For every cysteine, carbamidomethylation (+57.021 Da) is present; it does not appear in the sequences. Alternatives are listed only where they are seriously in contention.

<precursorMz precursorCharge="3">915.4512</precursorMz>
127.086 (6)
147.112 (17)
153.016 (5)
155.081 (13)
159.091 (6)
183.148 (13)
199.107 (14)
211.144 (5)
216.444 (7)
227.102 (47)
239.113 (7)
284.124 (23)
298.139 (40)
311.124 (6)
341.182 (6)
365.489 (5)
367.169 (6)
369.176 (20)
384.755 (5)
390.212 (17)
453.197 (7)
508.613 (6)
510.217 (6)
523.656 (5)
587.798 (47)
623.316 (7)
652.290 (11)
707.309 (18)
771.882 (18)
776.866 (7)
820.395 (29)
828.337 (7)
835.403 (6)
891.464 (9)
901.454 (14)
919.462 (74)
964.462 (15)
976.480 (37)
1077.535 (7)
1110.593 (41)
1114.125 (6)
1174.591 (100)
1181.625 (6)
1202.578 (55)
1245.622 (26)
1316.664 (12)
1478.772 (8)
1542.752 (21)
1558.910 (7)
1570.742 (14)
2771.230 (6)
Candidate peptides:
1. THGAGPADLVGPEPEAAPLEQM(ox)GLGWK - 0.99
Modifications: oxidation on M22
Calculated monoisotopic mass: 2743.3276 Da
Backbone bonds with an ion: 15 of 26
From protein: Catalase-peroxidase (katG, P9WIE5)
Protein positions: 275-301
What each peak is: 147.112 -> y1, 390.212 -> y3, 835.403 -> y7, 964.462 -> y8, 1077.535 -> y9, 1174.591 -> y10, 587.798 -> y10++, 1245.622 -> y11, 623.316 -> y11++, 1316.664 -> y12, 1542.752 -> y14, 771.882 -> y14++, 239.113 -> b2, 367.169 -> b4, 707.309 -> b8, 820.395 -> b9, 919.462 -> b10, 976.480 -> b11, 1202.578 -> b13, 1570.742 -> b17, 1110.593 -> y10-CH4SO, 1181.625 -> y11-CH4SO, 901.454 -> b10-H2O, 776.866 -> b17-H2O++, 891.464 -> a10, 127.086 -> internal-GP-CO, 155.081 -> internal-GP, 183.148 -> internal-PL-CO, 199.107 -> internal-PE-CO, 211.144 -> internal-PL, 227.102 -> internal-PE, 284.124 -> internal-PAD, 298.139 -> internal-PEA, 369.176 -> internal-PEAA, 453.197 -> internal-PEPE, 159.091 -> Imm-W

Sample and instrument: Organisms in this study: Homo sapiens and Mycobacterium tuberculosis H37Rv. Experimental condition: material: exhaled breath condensate; extract: total protein, trypsin digest. The protein sample was treated with trypsin for digestion. Instrument: Q Exactive HF-X.